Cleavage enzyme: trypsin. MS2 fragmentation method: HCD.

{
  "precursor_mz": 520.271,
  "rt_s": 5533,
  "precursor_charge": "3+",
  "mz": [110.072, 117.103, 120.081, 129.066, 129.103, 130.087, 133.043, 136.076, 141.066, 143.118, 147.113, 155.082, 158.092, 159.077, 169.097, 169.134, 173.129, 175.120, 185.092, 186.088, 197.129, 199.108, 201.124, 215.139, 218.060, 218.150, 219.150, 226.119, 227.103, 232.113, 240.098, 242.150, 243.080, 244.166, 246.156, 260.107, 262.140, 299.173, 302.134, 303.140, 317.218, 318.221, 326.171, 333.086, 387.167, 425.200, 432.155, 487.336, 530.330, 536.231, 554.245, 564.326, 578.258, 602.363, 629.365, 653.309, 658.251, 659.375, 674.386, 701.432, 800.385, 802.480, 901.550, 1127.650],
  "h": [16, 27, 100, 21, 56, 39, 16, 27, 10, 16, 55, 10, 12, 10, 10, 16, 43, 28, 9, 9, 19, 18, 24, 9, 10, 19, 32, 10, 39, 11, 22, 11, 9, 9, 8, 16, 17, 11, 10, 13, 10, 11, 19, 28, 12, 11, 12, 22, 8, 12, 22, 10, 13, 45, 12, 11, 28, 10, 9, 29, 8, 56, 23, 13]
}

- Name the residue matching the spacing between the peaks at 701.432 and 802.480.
  The gap amounts to 101.048; the matching residue is threonine (T) at residue mass 101.048.

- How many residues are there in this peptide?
  Number of residues: 14.

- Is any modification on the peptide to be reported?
  Yes. To report: carbamidomethylation on C2.

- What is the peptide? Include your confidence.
  * VC[Carbamidomethyl]GDPEVTVDALRK: 0.99

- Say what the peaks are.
  y1 = 147.113, y4 = 487.336, y5 = 602.363, y6 = 701.432, y7 = 802.480, y8 = 901.550, y10 = 1127.650, y10²⁺ = 564.326, b2 = 260.107, b4 = 432.155, b6 = 658.251, y1-H2O = 129.103, y1-NH3 = 130.087, a2 = 232.113, PEV internal = 326.171, C[Carbamidomethyl]GD internal = 333.086, imm. C(cam) = 133.043

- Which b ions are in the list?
  b2, b4 and b6.